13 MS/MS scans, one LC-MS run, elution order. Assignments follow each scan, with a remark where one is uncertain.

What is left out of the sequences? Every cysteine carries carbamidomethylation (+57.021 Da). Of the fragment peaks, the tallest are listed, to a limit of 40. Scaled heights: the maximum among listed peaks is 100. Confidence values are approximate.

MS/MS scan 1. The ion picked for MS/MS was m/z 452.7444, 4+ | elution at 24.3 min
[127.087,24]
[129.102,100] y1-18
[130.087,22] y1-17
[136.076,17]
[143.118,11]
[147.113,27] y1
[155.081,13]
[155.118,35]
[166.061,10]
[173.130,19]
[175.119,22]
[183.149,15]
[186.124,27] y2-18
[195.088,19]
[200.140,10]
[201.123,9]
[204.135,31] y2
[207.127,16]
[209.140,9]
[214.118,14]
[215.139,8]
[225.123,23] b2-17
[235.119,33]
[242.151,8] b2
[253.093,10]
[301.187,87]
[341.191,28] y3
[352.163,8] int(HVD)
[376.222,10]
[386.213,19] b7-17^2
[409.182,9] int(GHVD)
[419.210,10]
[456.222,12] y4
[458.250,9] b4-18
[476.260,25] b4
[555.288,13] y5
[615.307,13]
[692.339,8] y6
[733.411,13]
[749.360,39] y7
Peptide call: [Delta:H(2)C(2)]-SKPHVNVGTIGHVDHGK
Chance of being right: 85%
Modifications: an acetaldehyde adduct on the N-terminus; Calculated mass: 1806.9489 Da; Precursor neutral mass: 1806.948 Da

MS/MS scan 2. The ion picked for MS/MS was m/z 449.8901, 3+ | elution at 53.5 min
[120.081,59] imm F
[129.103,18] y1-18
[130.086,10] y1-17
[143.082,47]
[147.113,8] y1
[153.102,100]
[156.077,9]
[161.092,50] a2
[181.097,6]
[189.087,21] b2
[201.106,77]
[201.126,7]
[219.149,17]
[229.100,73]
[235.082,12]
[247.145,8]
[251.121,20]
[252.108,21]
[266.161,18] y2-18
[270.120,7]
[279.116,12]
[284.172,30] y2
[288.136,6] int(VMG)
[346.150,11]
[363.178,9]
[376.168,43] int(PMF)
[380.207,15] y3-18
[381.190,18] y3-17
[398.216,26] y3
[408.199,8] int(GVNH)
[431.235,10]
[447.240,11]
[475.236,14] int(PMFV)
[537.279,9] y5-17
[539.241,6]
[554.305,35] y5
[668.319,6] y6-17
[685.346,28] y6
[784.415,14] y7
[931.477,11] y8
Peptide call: STPMFVMGVNHK
Chance of being right: 99%
Modifications: none; Calculated mass: 1346.6475 Da; Precursor neutral mass: 1346.648 Da

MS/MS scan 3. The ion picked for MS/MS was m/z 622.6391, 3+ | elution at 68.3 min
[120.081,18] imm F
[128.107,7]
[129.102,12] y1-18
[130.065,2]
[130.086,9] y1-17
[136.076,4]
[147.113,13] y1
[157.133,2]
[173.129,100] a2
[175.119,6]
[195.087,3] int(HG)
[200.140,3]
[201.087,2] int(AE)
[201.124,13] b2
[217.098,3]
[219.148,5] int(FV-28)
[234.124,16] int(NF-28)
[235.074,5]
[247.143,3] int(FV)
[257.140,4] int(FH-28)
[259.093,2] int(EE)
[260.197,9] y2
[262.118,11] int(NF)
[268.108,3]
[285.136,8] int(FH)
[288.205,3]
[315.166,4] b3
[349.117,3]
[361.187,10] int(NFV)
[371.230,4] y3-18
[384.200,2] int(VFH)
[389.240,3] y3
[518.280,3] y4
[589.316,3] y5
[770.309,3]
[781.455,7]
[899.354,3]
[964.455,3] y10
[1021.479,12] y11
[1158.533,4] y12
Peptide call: SLNFVFHGGSGSSAEEIK
Chance of being right: 99%
Modifications: none; Calculated mass: 1864.8955 Da; Precursor neutral mass: 1864.895 Da

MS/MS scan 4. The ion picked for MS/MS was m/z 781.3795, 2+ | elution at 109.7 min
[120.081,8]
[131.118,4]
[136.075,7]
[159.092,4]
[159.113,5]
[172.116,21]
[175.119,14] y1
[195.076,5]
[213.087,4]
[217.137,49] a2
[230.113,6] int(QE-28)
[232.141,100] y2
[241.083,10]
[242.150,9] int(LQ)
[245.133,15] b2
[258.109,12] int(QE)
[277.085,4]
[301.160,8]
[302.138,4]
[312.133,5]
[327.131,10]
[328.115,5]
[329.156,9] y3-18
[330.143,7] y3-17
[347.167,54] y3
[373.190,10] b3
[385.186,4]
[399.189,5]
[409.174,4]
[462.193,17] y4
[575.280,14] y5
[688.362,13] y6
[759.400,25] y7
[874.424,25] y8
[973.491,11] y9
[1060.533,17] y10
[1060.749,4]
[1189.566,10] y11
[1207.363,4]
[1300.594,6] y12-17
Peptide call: MLQESVDALLDN[Deamidated]GR
Chance of being right: 99%
Modifications: deamidation on N12; Calculated mass: 1560.7454 Da; Precursor neutral mass: 1560.744 Da

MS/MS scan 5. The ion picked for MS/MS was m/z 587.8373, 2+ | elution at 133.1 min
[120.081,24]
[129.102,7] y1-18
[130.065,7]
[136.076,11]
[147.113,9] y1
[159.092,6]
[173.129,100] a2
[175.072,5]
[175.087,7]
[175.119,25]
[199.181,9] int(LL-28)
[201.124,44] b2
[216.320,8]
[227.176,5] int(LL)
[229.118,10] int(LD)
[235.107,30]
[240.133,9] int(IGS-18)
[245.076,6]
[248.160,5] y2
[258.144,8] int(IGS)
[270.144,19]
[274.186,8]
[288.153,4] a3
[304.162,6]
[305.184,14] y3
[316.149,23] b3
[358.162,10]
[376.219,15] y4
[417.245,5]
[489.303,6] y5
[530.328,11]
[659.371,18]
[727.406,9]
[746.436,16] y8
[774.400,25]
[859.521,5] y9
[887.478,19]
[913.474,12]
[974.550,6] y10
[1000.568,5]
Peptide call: SLDIGSLLAGTK
Chance of being right: 99%
Modifications: none; Calculated mass: 1173.6605 Da; Precursor neutral mass: 1173.660 Da

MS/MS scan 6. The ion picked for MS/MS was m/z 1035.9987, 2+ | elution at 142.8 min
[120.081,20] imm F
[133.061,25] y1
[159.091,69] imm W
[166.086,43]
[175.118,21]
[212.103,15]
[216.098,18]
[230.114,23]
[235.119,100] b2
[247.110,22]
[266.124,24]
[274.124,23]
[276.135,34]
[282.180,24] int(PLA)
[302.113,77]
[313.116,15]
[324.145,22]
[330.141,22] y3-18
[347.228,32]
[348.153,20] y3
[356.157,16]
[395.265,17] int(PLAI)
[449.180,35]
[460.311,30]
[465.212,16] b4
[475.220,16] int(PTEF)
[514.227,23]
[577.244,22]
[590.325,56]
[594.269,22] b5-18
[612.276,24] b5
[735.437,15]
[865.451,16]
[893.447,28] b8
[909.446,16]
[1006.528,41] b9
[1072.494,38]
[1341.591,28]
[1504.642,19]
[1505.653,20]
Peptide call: HPTEFPLAIWQTGSGTQSN
Chance of being right: 90%
Modifications: none; Calculated mass: 2069.9807 Da; Precursor neutral mass: 2069.983 Da

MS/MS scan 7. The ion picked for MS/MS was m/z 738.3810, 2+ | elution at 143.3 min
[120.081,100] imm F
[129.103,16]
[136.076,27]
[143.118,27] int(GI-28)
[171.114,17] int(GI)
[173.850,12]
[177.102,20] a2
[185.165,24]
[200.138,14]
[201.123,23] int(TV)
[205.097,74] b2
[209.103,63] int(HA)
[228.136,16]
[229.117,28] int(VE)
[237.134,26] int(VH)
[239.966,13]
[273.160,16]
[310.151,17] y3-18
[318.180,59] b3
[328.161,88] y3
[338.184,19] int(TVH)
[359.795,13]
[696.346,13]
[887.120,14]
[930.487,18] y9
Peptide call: FGIVEGLMTTVHAT
Chance of being right: 70%
Precursor neutral mass: 1474.747 Da

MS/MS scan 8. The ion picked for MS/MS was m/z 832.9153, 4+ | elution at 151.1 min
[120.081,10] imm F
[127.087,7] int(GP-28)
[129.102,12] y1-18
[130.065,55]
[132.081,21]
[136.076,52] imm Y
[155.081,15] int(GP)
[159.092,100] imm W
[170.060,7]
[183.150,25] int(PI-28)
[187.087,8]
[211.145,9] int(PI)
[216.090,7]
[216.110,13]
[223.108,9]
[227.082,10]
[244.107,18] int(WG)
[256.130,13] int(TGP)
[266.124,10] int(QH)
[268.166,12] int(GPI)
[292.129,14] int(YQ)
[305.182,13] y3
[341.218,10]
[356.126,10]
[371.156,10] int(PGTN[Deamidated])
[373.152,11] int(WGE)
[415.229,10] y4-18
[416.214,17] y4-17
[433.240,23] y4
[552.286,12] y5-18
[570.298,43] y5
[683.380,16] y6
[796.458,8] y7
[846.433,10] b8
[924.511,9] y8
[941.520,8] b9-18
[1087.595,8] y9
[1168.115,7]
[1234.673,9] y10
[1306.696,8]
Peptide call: VSYQTGPIIWGEPGTN[Deamidated]GQHAFYQLIHQGTK
Chance of being right: 85%
Modifications: deamidation on N16; Calculated mass: 3327.6313 Da; Precursor neutral mass: 3327.632 Da

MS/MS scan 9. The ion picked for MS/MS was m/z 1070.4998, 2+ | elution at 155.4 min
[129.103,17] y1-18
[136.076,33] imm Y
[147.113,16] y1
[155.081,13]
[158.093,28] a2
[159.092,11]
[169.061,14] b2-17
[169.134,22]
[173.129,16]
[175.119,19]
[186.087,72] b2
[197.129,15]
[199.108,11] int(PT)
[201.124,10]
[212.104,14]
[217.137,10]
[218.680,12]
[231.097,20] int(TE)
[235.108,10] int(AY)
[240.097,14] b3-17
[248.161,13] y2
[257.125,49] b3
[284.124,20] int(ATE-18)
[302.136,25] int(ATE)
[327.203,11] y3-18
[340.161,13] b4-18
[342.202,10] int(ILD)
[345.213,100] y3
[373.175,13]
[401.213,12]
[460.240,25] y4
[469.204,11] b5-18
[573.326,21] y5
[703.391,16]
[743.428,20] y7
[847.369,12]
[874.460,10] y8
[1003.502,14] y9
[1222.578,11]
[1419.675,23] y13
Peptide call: NAATEAYGDMIEMGILDPTK
Chance of being right: 99%
Modifications: none; Calculated mass: 2138.9864 Da; Precursor neutral mass: 2138.985 Da

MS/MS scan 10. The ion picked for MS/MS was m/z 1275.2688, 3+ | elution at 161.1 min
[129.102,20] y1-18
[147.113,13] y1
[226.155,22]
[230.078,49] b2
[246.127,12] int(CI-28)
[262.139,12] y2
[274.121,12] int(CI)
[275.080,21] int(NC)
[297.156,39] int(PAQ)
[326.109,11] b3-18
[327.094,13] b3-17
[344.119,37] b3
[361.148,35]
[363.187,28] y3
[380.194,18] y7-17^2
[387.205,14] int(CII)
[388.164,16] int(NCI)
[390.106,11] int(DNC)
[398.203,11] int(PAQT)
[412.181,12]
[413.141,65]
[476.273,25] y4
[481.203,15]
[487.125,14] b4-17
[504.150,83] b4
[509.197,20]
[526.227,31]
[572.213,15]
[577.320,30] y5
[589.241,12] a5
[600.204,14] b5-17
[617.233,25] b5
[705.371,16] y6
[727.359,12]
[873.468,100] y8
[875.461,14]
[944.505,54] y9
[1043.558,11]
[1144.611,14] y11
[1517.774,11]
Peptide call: NDNCIIVCSIENFDAMGIHTGDSITVAPAQTLTDK as its M+3 isotope
Chance of being right: 90%
Modifications: only the fixed ones; Calculated mass: 3819.7754 Da; Precursor neutral mass: 3822.785 Da (M+3 peak)

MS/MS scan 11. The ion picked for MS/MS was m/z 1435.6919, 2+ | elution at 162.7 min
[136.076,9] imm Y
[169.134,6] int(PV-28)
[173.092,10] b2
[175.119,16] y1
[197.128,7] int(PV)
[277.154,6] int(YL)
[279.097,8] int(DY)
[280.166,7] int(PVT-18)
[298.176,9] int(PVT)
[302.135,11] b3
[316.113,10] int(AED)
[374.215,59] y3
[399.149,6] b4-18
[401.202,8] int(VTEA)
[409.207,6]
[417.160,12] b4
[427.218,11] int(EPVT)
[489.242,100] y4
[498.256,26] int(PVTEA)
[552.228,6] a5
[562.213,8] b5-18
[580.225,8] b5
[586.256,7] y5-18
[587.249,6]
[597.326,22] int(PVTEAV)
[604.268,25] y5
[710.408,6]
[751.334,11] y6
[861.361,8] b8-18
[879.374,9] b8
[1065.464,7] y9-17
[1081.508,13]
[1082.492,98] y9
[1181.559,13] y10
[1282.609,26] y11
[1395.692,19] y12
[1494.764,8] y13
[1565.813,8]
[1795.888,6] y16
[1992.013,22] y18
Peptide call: TAEDYLGEPVTEAVITVPAYFN[Deamidated]DAQR
Chance of being right: 99%
Modifications: deamidation on N22; Calculated mass: 2869.3658 Da; Precursor neutral mass: 2869.369 Da

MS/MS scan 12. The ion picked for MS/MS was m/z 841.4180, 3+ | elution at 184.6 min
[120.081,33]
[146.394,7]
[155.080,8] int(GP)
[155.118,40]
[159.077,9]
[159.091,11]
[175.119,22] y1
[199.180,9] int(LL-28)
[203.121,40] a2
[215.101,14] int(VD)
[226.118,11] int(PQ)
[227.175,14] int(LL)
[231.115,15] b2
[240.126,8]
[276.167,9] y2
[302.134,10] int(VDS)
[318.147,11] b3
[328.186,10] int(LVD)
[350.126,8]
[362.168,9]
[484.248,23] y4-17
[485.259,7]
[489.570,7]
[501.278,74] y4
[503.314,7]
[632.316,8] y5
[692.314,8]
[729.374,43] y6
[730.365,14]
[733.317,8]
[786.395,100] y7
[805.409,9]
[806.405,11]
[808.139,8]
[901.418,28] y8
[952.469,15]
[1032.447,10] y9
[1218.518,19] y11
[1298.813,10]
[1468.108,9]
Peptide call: VMSM[Oxidation]VDSVLLLVDAMDGPMPQTR as its M+1 isotope
Chance of being right: 90%
Modifications: oxidation on M4; Calculated mass: 2520.2096 Da; Precursor neutral mass: 2521.232 Da (M+1 peak)

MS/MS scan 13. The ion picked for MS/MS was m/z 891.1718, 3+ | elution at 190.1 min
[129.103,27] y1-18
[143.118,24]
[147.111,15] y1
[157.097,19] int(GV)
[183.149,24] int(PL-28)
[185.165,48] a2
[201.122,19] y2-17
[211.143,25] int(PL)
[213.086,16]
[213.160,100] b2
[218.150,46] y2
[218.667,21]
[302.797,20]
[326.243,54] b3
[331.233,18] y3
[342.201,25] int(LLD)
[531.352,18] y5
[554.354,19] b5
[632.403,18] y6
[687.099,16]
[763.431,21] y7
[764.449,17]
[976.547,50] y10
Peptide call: VLLLDVTPLSLGIETMGGVMTSLIAK
Chance of being right: 90%
Modifications: none; Calculated mass: 2670.4951 Da; Precursor neutral mass: 2670.494 Da

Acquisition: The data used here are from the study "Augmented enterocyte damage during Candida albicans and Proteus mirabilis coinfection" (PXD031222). Species listed for the study: Candida albicans and Proteus mirabilis HI4320. Experimental condition: strain: HI4320; medium: KBM cell culture medium; treatment: none (unconditioned medium); time: 5 h. Digestion enzyme: trypsin. The spectra were recorded on Q Exactive HF.